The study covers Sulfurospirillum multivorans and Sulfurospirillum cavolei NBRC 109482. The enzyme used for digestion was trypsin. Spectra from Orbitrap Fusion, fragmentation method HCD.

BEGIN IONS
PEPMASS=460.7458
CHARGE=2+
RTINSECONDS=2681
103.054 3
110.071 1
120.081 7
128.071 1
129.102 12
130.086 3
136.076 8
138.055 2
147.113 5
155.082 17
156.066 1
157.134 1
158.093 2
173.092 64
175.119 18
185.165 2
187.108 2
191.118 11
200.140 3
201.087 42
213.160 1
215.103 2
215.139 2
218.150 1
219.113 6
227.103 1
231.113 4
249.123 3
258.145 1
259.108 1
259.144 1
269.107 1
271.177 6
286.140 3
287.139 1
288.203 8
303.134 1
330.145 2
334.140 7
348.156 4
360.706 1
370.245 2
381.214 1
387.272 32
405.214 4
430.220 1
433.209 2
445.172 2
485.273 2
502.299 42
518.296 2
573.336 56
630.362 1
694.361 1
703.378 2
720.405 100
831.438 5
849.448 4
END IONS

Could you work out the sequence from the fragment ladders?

The precursor ion (m/z 460.7458, charge 2+) has a neutral mass of 919.477 Da.

Take water plus a proton (19.018) as the start and read the y series from the C-terminus:
y1 175.119: +156.101 = R
y2 288.203: +113.084 = L/I
y3 387.272: +99.069 = V
y4 502.299: +115.027 = D
y5 573.336: +71.037 = A
y6 720.405: +147.069 = F
y7 849.448: +129.043 = E
From the final y ion to the full peptide (MH+): 71.04 = A

Reading from the N-terminal end, the b series starts at a proton (1.007):
b2 201.087: +200.080 = a gap, perhaps A + E
b3 348.156: +147.069 = F

The peptide comes out as AEFADVLR, calculated mass 919.476 Da. The mass differences alone cannot distinguish L from I.

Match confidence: 99%
Fragment ions: 175.119 y1, 288.203 y2, 387.272 y3, 502.299 y4, 573.336 y5, 720.405 y6, 360.706 y6++, 849.448 y7, 201.087 b2, 348.156 b3, 158.093 y1-NH3, 271.177 y2-NH3, 370.245 y3-NH3, 485.273 y4-NH3, 703.378 y6-NH3, 831.438 y7-H2O, 330.145 b3-H2O, 173.092 a2, 185.165 int. VL-CO, 187.108 int. DV-CO, 191.118 int. FA-CO, 213.160 int. VL, 215.103 int. DV, 219.113 int. FA, 286.140 int. ADV, 334.140 int. FAD, 433.209 int. FADV, 120.081 immonium F